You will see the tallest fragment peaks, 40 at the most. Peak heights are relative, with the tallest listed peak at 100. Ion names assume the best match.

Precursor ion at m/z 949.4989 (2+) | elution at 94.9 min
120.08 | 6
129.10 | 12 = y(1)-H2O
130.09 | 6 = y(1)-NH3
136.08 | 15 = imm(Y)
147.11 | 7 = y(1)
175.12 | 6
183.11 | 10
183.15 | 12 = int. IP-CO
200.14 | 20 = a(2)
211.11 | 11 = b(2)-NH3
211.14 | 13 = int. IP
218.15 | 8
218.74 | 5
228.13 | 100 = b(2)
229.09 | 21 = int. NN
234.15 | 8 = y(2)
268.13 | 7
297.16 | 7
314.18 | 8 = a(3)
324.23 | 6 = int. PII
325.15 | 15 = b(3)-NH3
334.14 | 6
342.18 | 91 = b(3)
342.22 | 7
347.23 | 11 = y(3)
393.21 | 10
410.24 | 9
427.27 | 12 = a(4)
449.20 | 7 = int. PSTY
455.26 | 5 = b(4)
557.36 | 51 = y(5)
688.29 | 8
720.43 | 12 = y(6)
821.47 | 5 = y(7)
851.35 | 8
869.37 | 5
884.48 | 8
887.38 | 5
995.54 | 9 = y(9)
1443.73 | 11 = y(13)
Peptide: INNIPSTYSSTYPIISK
Reliability: 0.99
Lower-ranked matches: -
Molecular formula: C86H136N20O28 | Theoretical neutral mass: 1896.9833 Da | Species: Proteus mirabilis | Neutral mass: 1896.983 Da

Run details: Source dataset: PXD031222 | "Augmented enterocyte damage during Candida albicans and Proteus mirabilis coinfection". Species in the dataset: Candida albicans and Proteus mirabilis HI4320. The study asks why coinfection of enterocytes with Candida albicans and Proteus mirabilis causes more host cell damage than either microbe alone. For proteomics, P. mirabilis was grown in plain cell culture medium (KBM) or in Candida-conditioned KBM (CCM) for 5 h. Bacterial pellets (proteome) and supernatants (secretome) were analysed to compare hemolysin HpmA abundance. Recorded for this sample: strain: HI4320; medium: KBM cell culture medium; treatment: none (unconditioned medium); time: 5 h. The digest was prepared with trypsin. Acquisition was done on Q Exactive HF.